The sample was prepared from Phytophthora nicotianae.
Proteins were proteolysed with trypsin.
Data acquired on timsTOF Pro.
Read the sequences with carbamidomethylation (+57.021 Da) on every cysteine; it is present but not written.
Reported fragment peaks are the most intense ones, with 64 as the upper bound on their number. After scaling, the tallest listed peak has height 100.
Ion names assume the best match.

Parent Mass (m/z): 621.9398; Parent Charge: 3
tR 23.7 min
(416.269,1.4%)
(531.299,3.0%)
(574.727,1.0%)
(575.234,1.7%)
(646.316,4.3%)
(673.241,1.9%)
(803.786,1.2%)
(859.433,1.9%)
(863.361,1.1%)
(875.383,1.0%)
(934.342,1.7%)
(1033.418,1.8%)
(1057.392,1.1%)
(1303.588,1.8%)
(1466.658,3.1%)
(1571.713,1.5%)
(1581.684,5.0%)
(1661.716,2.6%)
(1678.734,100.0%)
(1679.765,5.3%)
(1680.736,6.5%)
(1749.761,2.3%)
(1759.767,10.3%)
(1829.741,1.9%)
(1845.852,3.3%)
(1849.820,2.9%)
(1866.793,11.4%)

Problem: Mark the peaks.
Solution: 416.269 y4, 531.299 y5, 646.316 y6, 859.433 y8, 1303.588 y11, 1466.658 y12, 1581.684 y13, 1678.734 y14, 1749.761 y15, 875.383 y15(2+), 1661.716 y14-17, 673.241 internal PDYCH

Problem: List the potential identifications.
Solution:
* NAPDYCHFNVDN(deam)AIGR, 98%